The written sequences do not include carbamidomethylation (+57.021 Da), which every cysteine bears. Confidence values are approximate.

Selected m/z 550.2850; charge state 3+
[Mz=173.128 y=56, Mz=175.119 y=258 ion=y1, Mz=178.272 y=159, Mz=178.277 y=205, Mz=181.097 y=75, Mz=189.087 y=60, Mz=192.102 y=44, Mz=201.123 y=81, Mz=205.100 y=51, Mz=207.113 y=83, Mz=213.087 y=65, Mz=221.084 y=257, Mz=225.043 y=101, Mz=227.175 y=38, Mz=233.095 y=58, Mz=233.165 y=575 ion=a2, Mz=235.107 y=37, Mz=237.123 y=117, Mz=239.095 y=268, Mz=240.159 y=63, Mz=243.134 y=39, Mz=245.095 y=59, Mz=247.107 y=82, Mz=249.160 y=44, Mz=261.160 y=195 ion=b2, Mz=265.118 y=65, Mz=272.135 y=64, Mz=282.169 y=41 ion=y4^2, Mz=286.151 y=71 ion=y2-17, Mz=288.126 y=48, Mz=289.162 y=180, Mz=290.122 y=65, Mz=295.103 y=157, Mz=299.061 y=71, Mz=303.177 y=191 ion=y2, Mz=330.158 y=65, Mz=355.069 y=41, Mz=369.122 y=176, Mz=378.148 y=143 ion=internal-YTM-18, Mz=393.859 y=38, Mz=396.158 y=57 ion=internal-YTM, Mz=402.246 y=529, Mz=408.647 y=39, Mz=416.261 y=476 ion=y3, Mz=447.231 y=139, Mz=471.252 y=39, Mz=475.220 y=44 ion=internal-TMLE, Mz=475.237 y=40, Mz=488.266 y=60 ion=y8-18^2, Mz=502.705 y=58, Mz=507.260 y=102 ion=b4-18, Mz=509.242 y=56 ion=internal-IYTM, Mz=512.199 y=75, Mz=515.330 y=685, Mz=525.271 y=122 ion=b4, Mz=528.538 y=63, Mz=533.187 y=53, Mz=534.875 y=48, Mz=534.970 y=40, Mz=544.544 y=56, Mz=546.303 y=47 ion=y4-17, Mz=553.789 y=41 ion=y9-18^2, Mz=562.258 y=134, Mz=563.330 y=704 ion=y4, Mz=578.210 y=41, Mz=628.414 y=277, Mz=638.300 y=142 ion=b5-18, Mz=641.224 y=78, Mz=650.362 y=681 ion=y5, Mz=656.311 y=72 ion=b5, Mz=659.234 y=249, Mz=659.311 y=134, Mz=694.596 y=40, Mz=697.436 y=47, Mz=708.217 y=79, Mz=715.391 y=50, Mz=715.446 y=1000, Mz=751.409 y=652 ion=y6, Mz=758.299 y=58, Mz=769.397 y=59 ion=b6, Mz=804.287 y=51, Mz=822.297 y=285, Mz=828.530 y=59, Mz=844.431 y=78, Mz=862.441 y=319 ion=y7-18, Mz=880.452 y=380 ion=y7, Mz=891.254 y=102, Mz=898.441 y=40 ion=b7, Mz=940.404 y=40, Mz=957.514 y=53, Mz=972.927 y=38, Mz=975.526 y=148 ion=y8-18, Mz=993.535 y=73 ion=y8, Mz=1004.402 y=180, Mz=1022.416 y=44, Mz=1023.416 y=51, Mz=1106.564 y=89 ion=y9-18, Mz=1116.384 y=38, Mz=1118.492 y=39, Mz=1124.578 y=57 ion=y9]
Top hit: FIYTMLETSFLQR (very high, 99%)
PTMs: none
Chemical formula: C77H117N17O21S
Mass error: +0.1 ppm
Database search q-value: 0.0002
Organism: Saccharomyces cerevisiae
Neutral mass: 1647.833 Da

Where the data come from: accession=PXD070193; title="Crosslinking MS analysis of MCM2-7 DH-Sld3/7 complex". The sample analysed here came from Saccharomyces cerevisiae. The sample: run type: fraction series; material: purified MCM2-7 double hexamer-Sld3/Sld7 protein complex; treatment: BS3 crosslinking; dose: 5 mM BS3; extract: tryptic peptides, size exclusion enriched crosslinked peptides; fraction: SEC fraction 10. Proteins were subjected to digestion with trypsin. The instrument used was Orbitrap Fusion Lumos.